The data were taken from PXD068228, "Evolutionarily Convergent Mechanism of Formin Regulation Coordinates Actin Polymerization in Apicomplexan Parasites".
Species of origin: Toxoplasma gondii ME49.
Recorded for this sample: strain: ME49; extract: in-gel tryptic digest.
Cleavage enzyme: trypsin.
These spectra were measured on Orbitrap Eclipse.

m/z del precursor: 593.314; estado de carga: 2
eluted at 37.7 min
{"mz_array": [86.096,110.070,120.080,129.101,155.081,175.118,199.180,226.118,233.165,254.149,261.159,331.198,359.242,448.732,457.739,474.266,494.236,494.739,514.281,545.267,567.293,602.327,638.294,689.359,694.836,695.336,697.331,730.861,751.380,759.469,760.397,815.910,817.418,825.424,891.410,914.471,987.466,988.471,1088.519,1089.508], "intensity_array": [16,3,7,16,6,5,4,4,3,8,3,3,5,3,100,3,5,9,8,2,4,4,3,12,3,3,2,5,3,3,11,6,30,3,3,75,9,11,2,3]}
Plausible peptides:
- ASLPGASQDLAR (confident, 99%)
Modifications: none | Chemical formula: C49H84N16O18 | Monoisotopic mass: 1184.6149 Da | Share of listed intensity explained: 72% | Protein match: rRNA-processing protein EBP2 (TGME49_246730, S8ERP6) | Observed mass: 1184.613 Da | Order not shown by the fragments: A1-S2, L10-A11
Marked peaks: 86.10: Imm-L/I | 155.08: PG internal | 175.12: y1 | 226.12: PGA internal | 254.15: b3-H2O | 359.24: y3 | 448.73: y9-H2O^2 | 457.74: y9^2 | 474.27: y4 | 514.28: y10^2 | 602.33: y5 | 689.36: y6 | 695.34: b8-NH3 | 760.40: y7 | 817.42: y8 | 914.47: y9